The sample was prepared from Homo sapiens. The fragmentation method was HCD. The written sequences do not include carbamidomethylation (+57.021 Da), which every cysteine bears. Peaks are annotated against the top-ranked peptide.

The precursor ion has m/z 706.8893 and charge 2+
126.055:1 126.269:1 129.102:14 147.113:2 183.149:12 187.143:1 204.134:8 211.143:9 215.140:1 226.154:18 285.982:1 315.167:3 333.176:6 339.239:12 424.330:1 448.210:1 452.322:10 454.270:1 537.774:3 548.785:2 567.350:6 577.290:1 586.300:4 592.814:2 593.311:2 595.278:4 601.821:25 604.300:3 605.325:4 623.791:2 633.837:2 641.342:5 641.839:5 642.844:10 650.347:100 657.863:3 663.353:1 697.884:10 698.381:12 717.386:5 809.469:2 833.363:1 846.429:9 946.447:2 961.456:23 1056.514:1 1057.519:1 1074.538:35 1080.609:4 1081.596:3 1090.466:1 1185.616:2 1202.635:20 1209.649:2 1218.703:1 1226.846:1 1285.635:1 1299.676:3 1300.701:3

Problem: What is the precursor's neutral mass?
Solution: Computed: 1411.764 Da. Method: (m/z − 1.00728) × 2.

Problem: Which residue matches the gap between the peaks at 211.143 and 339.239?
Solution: The peaks are 128.096 apart, matching lysine (K) with residue mass 128.095.

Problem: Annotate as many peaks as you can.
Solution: y1-18 at 129.102, y1 at 147.113, a2 at 183.149, y2 at 204.134, b2 at 211.143, int. PK at 226.154, y3-18 at 315.167, y3 at 333.176, b3 at 339.239, a4 at 424.330, b4 at 452.322, y9^2 at 537.774, b5 at 567.350, y10-18^2 at 592.814, y10-17^2 at 593.311, y10^2 at 601.821, y5 at 604.300, b10^2 at 605.325, b11^2 at 633.837, y11-18^2 at 641.342, y11-17^2 at 641.839, y11^2 at 650.347, parent-18^2 at 697.884, parent-17^2 at 698.381, y6 at 717.386, b7 at 809.469, y7 at 846.429, y8 at 961.456, y9-17 at 1057.519, y9 at 1074.538, b9 at 1080.609, y10-17 at 1185.616, y10 at 1202.635, b10 at 1209.649, y11 at 1299.676

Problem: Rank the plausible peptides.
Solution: {"LPKLDELRDEGK": "almost certain, 99%"}